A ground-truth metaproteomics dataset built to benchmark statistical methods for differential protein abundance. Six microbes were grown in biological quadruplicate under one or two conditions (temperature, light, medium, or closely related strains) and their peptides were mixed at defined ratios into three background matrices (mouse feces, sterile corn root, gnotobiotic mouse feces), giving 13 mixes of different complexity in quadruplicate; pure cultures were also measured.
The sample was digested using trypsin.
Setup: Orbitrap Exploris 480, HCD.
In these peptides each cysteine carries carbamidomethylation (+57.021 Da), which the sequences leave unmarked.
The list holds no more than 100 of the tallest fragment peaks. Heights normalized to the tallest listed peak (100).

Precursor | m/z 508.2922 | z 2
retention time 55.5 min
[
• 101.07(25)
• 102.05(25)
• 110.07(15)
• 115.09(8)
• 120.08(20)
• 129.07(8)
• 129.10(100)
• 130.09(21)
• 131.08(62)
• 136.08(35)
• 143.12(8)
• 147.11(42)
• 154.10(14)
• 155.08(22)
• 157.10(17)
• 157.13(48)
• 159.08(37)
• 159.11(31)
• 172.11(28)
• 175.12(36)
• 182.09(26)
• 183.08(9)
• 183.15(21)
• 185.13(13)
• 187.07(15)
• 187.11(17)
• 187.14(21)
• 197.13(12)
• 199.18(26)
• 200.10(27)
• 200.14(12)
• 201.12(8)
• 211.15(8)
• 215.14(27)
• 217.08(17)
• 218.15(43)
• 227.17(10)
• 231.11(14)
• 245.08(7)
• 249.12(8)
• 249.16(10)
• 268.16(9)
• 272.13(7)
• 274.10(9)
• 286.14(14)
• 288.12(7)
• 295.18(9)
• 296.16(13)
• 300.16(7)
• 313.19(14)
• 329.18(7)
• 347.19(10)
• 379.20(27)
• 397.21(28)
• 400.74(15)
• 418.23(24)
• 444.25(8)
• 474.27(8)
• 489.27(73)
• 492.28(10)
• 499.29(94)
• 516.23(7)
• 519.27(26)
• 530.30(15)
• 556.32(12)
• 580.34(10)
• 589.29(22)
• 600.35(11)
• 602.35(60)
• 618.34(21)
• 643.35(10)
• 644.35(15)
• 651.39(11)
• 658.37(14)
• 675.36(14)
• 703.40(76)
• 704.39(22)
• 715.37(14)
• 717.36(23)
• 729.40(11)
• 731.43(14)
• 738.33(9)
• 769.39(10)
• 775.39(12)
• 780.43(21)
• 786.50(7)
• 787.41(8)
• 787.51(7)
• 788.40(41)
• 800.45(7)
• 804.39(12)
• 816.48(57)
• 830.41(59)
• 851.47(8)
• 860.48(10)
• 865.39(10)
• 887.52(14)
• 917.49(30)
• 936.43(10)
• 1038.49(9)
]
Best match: QALTLAAEAK 99%
Molecular formula: C44H78N12O15 | Precursor mass error: -1.1 ppm | Matched intensity: 42% | Backbone bonds with an ion: 9 of 9 | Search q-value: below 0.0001 | Order not shown by the fragments: none
Annotation: a1 = 101.07, E immonium = 102.05, y1-H2O = 129.10, y1-NH3 = 130.09, y1 = 147.11, a2 = 172.11, b2-H2O = 182.09, b2-NH3 = 183.08, b2 = 200.10, y2-H2O = 200.14, y2-NH3 = 201.12, y2 = 218.15, b3-H2O = 295.18, b3-NH3 = 296.16, b3 = 313.19, y3-H2O = 329.18, y3 = 347.19, b4-NH3 = 397.21, y4 = 418.23, y5 = 489.27, parent-H2O 2+ = 499.29, b6-H2O = 580.34, y6 = 602.35, y7 = 703.40, b8-H2O = 780.43, y8 = 816.48, y9 = 887.52